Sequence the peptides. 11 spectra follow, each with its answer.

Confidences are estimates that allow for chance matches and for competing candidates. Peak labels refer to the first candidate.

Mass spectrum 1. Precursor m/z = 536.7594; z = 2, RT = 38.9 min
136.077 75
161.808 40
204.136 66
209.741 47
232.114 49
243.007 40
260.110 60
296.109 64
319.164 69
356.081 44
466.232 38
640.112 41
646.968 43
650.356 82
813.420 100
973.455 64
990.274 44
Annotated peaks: 813.420 = y(7), 650.356 = y(6), 136.077 = Imm-Y, 319.164 = y(3), 204.136 = y(2), 973.455 = y(8), 260.110 = b(2), 232.114 = a(2), 466.232 = y(4)
Peptide call: VC(cam)YIAFDGK
Match probability: 0.99
Also possible: nothing close
Share of listed intensity explained: 62%
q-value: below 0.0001
Protein match: Uncharacterized protein LOC113496988 (LOC113496988, A0A7E5VVB0)
Order not shown by the fragments: I4-A5, G8-K9

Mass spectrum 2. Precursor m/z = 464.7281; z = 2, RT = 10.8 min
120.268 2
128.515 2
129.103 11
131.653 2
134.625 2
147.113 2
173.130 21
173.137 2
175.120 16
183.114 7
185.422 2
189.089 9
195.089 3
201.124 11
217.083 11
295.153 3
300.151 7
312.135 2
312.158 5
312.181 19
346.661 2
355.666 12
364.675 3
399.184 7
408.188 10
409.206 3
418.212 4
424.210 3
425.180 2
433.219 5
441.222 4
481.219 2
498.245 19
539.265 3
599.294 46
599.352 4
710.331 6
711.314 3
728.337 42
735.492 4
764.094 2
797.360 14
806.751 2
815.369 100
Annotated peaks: 815.369 = y(7), 599.294 = y(5), 728.337 = y(6), 173.130 = a(2), 498.245 = y(4), 312.181 = y(2), 175.120 = y(1), 797.360 = y(7)-18, 355.666 = y(6)-18(2+), 217.083 = int(SE), 201.124 = b(2), 408.188 = y(7)(2+), 189.089 = int(SE-28), 183.114 = b(2)-18, 399.184 = y(7)-18(2+), 300.151 = y(5)(2+), 710.331 = y(6)-18, 312.158 = b(3)-18, 441.222 = y(3), 711.314 = y(6)-17, 364.675 = y(6)(2+), 295.153 = y(2)-17, 481.219 = y(4)-17, 425.180 = int(TGEH)
Peptide call: ISETGEHR
Match probability: 0.99
Also possible: nothing close
Share of listed intensity explained: 86%
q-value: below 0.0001
Protein match: Asparagine--tRNA ligase, cytoplasmic (LOC113503013, A0A7E5WIQ6)
Order not shown by the fragments: none

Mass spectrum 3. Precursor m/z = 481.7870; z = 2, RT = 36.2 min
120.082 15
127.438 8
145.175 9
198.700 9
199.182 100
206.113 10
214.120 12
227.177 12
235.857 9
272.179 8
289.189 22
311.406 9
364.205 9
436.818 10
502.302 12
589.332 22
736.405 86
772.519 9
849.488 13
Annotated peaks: 199.182 = a(2), 736.405 = y(7), 589.332 = y(6), 289.189 = y(3), 120.082 = Imm-F, 849.488 = y(8), 227.177 = b(2), 214.120 = int(NV), 502.302 = y(5)
Peptide call: IIFSNVAAK
Match probability: 0.99
Also possible: nothing close
Share of listed intensity explained: 76%
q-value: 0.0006
Protein match: protein O-GlcNAc transferase (LOC113498372, A0A7E5W1N0)
Order not shown by the fragments: N5-V6, A7-K9

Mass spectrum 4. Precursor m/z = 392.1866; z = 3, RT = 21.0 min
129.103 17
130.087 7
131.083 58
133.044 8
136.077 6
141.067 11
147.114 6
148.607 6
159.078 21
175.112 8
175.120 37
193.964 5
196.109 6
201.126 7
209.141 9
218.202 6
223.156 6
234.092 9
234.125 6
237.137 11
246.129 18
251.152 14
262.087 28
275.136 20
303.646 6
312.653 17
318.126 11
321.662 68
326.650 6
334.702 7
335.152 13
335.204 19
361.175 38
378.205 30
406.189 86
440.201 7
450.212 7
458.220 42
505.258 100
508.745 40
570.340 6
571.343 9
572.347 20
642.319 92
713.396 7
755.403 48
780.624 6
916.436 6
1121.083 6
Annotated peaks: 505.258 = y(4), 642.319 = y(5), 406.189 = y(3), 321.662 = y(5)(2+), 131.083 = a(2), 755.403 = y(6), 458.220 = y(7)(2+), 508.745 = y(8)(2+), 175.120 = y(1), 378.205 = y(6)(2+), 262.087 = int(TC(cam)), 159.078 = b(2), 251.152 = int(LH), 335.152 = y(2), 318.126 = y(2)-17, 237.137 = int(HV), 141.067 = b(2)-18, 234.092 = int(TC(cam)-28), 209.141 = int(HV-28), 133.044 = Imm-C(cam), 326.650 = b(6)-18(2+), 223.156 = int(LH-28)
Peptide call: GTTC(cam)LHVAC(cam)R
Match probability: 0.99
Also possible: nothing close
Share of listed intensity explained: 73%
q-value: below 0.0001
Protein match: ARF GTPase-activating protein GIT2 (LOC113504452, A0A7E5WQB4)
Order not shown by the fragments: G1-T2

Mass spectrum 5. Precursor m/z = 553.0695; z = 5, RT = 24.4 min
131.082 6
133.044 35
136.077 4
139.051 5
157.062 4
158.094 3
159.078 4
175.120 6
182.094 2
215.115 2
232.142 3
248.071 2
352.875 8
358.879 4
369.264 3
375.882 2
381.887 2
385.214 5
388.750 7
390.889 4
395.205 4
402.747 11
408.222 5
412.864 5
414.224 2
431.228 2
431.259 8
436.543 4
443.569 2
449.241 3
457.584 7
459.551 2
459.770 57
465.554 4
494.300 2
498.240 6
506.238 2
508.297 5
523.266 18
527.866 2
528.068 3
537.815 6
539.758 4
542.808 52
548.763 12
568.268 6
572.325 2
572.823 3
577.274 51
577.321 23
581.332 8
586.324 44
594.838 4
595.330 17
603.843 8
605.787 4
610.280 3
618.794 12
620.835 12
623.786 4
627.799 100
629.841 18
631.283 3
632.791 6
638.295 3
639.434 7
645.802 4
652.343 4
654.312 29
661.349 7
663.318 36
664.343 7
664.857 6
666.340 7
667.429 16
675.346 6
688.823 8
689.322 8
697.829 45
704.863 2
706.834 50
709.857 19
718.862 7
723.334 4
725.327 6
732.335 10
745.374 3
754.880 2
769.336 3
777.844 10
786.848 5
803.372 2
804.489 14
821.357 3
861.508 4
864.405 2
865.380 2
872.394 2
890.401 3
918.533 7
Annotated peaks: 627.799 = y(11)(2+), 459.770 = b(9)(2+), 542.808 = b(11)-18(2+), 577.274 = y(10)(2+), 706.834 = y(13)(2+), 697.829 = y(13)-18(2+), 586.324 = b(12)-18(2+), 663.318 = y(12)(2+), 133.044 = Imm-C(cam), 654.312 = y(12)-18(2+), 709.857 = b(14)-18(2+), 523.266 = y(4), 595.330 = b(12)(2+), 667.429 = b(6), 804.489 = b(7), 548.763 = y(9)(2+), 618.794 = y(11)-18(2+), 402.747 = b(7)(2+), 777.844 = y(14)-18(2+), 431.259 = b(8)(2+), 639.434 = a(6), 718.862 = b(14)(2+), 666.340 = b(13)-18(2+), 918.533 = b(9), 131.082 = int(SA-28), 568.268 = y(10)-18(2+), 675.346 = b(13)(2+), 498.240 = y(8)(2+), 725.327 = y(6), 175.120 = y(1), 508.297 = b(10)(2+), 786.848 = y(14)(2+), 159.078 = int(SA), 861.508 = b(8), 539.758 = y(9)-18(2+), 395.205 = y(3), 136.077 = Imm-Y, 745.374 = b(15)-18(2+), 821.357 = y(15)-18(2+), 232.142 = y(2), 638.295 = y(5), 158.094 = y(1)-17, 369.264 = b(3), 248.071 = int(SC(cam)), 215.115 = y(2)-17, 506.238 = y(4)-17, 864.405 = y(7)-17
Peptide call: RVLGQLHGGPSSC(cam)SATGTNRSDQYGR
Match probability: 0.99
Also possible: nothing close
Share of listed intensity explained: 74%
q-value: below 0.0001
Protein match: Protease 1 (P15636)
Order not shown by the fragments: R1-L3, G4-L6, N19-R20

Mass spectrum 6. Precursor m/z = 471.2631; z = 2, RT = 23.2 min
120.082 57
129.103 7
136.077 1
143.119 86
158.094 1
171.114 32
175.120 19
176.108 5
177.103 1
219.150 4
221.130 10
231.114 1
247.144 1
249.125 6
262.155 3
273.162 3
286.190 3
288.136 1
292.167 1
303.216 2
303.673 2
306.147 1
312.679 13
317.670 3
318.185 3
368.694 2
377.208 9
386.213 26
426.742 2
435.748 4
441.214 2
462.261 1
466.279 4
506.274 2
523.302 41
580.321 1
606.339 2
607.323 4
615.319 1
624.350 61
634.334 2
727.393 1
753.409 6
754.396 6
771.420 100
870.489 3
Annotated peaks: 771.420 = y(6), 143.119 = a(2), 624.350 = y(5), 120.082 = Imm-F, 523.302 = y(4), 171.114 = b(2), 386.213 = y(6)(2+), 175.120 = y(1), 312.679 = y(5)(2+), 221.130 = int(FT-28), 377.208 = y(6)-18(2+), 753.409 = y(6)-18, 249.125 = int(FT), 754.396 = y(6)-17, 219.150 = int(VF-28), 466.279 = y(3), 435.748 = y(7)(2+), 607.323 = y(5)-17, 870.489 = y(7), 286.190 = y(2)-17, 262.155 = y(4)(2+), 318.185 = b(3), 303.216 = y(2), 506.274 = y(4)-17, 606.339 = y(5)-18, 303.673 = y(5)-18(2+), 426.742 = y(7)-18(2+), 306.147 = int(FTG), 231.114 = int(FT-18), 136.077 = Imm-Y, 158.094 = y(1)-17, 462.261 = parent-18(2+), 288.136 = int(FTG-18), 292.167 = int(YK), 247.144 = int(VF)
Peptide call: AVFTGYKR
Match probability: 0.99
Also possible: nothing close
Share of listed intensity explained: 95%
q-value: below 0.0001
Protein match: Large ribosomal subunit protein eL33 (LOC113493012, A0A7E5VE68)
Order not shown by the fragments: none

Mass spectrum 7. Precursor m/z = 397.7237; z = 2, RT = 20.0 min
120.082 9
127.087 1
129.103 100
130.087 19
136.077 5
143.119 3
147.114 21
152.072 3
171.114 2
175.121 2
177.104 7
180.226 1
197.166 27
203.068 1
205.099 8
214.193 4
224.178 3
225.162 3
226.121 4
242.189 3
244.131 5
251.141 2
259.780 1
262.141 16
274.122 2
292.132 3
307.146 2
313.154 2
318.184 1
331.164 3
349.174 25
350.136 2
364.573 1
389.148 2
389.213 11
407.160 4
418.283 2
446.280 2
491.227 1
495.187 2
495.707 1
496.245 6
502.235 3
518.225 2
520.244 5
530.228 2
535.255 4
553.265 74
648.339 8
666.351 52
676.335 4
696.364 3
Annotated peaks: 129.103 = y(1)-18, 553.265 = y(5), 666.351 = y(6), 349.174 = y(3), 147.114 = y(1), 130.087 = y(1)-17, 262.141 = y(2), 389.213 = parent-17(2+), 120.082 = Imm-F, 648.339 = b(6), 205.099 = int(GF), 177.104 = int(GF-28), 496.245 = y(4), 244.131 = y(2)-18, 535.255 = y(5)-18, 214.193 = a(2), 407.160 = int(GFSD), 224.178 = b(2)-18, 225.162 = b(2)-17, 242.189 = b(2), 331.164 = y(3)-18, 292.132 = int(GFS), 143.119 = int(IG-28), 171.114 = int(IG), 350.136 = int(FSD), 446.280 = b(4), 418.283 = a(4), 274.122 = int(GFS-18), 318.184 = int(IGF), 203.068 = int(SD)
Peptide call: KIGFSDK
Match probability: 0.99
Also possible: nothing close
Share of listed intensity explained: 84%
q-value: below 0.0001
Order not shown by the fragments: none

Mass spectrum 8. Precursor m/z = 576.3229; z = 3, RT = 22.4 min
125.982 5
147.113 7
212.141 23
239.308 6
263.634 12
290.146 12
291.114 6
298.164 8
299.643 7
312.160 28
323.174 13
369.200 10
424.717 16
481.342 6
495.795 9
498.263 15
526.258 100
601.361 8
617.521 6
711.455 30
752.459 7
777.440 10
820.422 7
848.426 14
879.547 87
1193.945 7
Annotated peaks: 526.258 = b(4), 879.547 = y(8), 711.455 = y(6), 312.160 = b(5)(2+), 424.717 = b(7)(2+), 498.263 = a(4), 848.426 = b(7), 323.174 = int(PPQ), 263.634 = b(4)(2+), 495.795 = y(9)-17(2+), 601.361 = y(11)(2+), 147.113 = y(1)
Peptide call: RHTMPPQPAPRPTIK
Match probability: 0.90
Also possible: nothing close
Share of listed intensity explained: 73%
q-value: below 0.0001
Protein match: Protein 4.1 homolog isoform X1 (LOC113494423, A0A7E5VJS5)
Order not shown by the fragments: R1-M4, P6-Q7, P8-A9, P10-I14

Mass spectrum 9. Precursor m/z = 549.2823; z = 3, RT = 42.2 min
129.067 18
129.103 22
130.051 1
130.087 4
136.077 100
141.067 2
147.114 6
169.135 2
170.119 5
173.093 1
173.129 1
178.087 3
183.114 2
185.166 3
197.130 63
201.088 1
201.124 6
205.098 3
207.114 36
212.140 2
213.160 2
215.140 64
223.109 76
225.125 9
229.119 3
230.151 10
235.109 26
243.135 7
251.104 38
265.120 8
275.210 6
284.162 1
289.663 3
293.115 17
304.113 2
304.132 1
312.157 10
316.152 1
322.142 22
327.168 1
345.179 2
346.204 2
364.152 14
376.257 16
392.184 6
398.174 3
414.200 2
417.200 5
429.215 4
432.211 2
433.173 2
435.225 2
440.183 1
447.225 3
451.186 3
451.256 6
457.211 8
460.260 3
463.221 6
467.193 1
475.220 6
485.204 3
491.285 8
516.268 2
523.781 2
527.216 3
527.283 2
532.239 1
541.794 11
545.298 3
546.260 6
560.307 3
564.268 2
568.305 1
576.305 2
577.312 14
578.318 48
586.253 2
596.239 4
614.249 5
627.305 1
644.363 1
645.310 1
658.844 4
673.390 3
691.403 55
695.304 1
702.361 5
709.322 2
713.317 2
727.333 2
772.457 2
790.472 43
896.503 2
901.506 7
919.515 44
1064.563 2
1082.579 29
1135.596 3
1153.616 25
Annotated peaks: 136.077 = Imm-Y, 223.109 = int(SY-28), 215.140 = a(2), 691.403 = y(6), 578.318 = y(5), 919.515 = y(8), 790.472 = y(7), 251.104 = int(SY), 207.114 = int(YA-28), 1082.579 = y(9), 235.109 = int(YA), 1153.616 = y(10), 322.142 = int(SYA), 129.103 = y(1)-18, 293.115 = int(YE), 376.257 = y(3), 364.152 = int(AYE), 577.312 = y(10)(2+), 541.794 = y(9)(2+), 230.151 = int(TK), 312.157 = b(3)-18, 225.125 = b(2)-18, 491.285 = y(4), 265.120 = int(YE-28), 901.506 = y(8)-18, 243.135 = b(2), 201.124 = int(IS), 275.210 = y(2), 463.221 = int(AYEV), 147.114 = y(1), 392.184 = int(YEV), 451.256 = y(8)-18(2+), 546.260 = b(5)-18, 475.220 = b(4)-18, 702.361 = y(12)(2+), 417.200 = int(LSDT), 658.844 = y(11)(2+), 130.087 = y(1)-17, 229.119 = int(EV), 185.166 = int(VL-28), 460.260 = y(8)(2+), 560.307 = y(5)-18, 527.216 = int(YAYE), 673.390 = y(6)-18, 398.174 = int(YAY), 289.663 = y(5)(2+), 1135.596 = y(10)-18, 485.204 = int(SYAY), 772.457 = y(7)-18, 346.204 = y(6)(2+), 564.268 = b(5), 212.140 = int(TK-18), 709.322 = b(6)-18, 1064.563 = y(9)-18, 432.211 = int(SDTK), 183.114 = int(IS-18), 435.225 = int(ISYA), 345.179 = int(DTK), 213.160 = int(VL), 304.113 = int(SDT), 727.333 = b(6), 304.132 = int(SYA-18), 568.305 = y(10)-18(2+), 327.168 = int(DTK-18), 316.152 = int(LSD), 173.129 = int(IS-28)
Peptide call: EISYAYEVLSDTKK
Match probability: 0.99
Also possible: nothing close
Share of listed intensity explained: 85%
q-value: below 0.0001
Protein match: DnaJ homolog subfamily A member 2-like (LOC113501015, A0A7E5WAV9)
Order not shown by the fragments: E1-I2

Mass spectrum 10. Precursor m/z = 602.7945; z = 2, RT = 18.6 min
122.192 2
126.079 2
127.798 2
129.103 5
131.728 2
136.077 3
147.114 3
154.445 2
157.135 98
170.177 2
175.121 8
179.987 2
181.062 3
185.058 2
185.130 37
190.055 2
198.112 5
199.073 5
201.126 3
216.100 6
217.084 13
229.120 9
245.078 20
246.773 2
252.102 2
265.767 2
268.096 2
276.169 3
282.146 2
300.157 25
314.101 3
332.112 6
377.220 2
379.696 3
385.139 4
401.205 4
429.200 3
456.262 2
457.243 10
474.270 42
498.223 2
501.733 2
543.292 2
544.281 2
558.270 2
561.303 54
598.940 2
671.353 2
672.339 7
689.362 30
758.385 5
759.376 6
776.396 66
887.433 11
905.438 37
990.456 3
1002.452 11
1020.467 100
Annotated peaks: 1020.467 = y(9), 157.135 = a(2), 776.396 = y(7), 561.303 = y(5), 474.270 = y(4), 905.438 = y(8), 185.130 = b(2), 689.362 = y(6), 300.157 = b(3), 245.078 = int(DE), 217.084 = int(ES), 1002.452 = y(9)-18, 887.433 = y(8)-18, 457.243 = y(4)-17, 229.120 = int(LD), 175.121 = y(1), 672.339 = y(6)-17, 332.112 = int(DES), 216.100 = int(SQ), 759.376 = y(7)-17, 758.385 = y(7)-18, 199.073 = int(ES-18), 401.205 = a(4), 276.169 = y(2), 429.200 = b(4), 314.101 = int(DES-18), 379.696 = y(7)-18(2+), 201.126 = int(LD-28), 543.292 = y(5)-18, 544.281 = y(5)-17, 501.733 = y(9)-18(2+), 498.223 = b(5)-18, 456.262 = y(4)-18, 377.220 = y(3), 282.146 = b(3)-18, 558.270 = y(10)-18(2+), 671.353 = y(6)-18
Peptide call: ALDESQSPTTR
Match probability: 0.99
Also possible: nothing close
Share of listed intensity explained: 92%
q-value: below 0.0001
Protein match: Protein 4.1 homolog isoform X1 (LOC113494423, A0A7E5VJS5)
Order not shown by the fragments: A1-L2

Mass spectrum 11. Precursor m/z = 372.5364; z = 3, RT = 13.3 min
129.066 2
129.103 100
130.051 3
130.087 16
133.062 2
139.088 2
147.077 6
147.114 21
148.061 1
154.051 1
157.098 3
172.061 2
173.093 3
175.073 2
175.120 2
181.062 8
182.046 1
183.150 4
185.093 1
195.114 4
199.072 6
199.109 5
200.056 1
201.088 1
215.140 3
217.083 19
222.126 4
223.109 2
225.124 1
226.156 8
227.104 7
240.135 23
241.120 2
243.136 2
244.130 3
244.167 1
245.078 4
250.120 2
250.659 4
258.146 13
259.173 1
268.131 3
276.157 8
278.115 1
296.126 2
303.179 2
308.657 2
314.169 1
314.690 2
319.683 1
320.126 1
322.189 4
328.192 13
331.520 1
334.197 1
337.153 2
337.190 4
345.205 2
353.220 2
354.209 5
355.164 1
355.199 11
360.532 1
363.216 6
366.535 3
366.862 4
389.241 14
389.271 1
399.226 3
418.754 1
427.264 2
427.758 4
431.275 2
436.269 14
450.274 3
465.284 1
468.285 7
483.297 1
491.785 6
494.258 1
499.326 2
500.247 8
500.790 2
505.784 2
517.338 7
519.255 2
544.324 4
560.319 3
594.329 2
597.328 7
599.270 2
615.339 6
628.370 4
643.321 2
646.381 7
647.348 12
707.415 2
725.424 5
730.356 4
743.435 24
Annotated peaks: 129.103 = y(1)-18, 743.435 = y(6), 147.114 = y(1), 217.083 = a(2), 130.087 = y(1)-17, 389.241 = y(3), 436.269 = y(7)(2+), 258.146 = y(2)-18, 355.199 = int(EKP), 276.157 = y(2), 227.104 = b(4)-17(2+), 597.328 = int(PEKLE), 646.381 = y(5), 517.338 = y(4), 468.285 = int(PEKL), 363.216 = y(6)-18(2+), 491.785 = y(8)-18(2+), 725.424 = y(6)-18, 245.078 = b(2), 250.659 = y(4)-17(2+), 337.190 = int(EKP-18), 427.758 = y(7)-17(2+), 366.862 = parent-17(3+), 628.370 = y(5)-18, 366.535 = parent-18(3+), 314.690 = y(5)-18(2+), 599.270 = b(5), 427.264 = y(7)-18(2+), 500.790 = y(8)(2+), 499.326 = y(4)-18, 355.164 = b(3)-18, 483.297 = int(KPEK), 334.197 = y(8)(3+), 259.173 = y(4)(2+)
Peptide call: DEKPEKLEK
Match probability: 0.99
Also possible: nothing close
Share of listed intensity explained: 61%
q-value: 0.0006
Protein match: AT-rich interactive domain-containing protein 4A isoform X2 (LOC113504862, A0A7E5WQX1)
Order not shown by the fragments: none

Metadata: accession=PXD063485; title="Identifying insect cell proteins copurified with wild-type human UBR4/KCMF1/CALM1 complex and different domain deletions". The sample derives from Trichoplusia ni. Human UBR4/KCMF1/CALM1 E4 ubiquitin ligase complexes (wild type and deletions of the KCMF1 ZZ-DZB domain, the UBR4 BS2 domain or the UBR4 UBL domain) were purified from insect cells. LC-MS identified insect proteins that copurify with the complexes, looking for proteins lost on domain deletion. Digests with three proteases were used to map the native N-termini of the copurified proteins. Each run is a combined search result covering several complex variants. Recorded for this sample: strain: High Five cells; material: purified recombinant human UBR4/KCMF1/CALM1 complex with copurified insect proteins; extract: HisTrap affinity and size-exclusion purification. The peptides result from digestion with trypsin. MS instrument: Orbitrap Exploris 480 | fragmentation: HCD.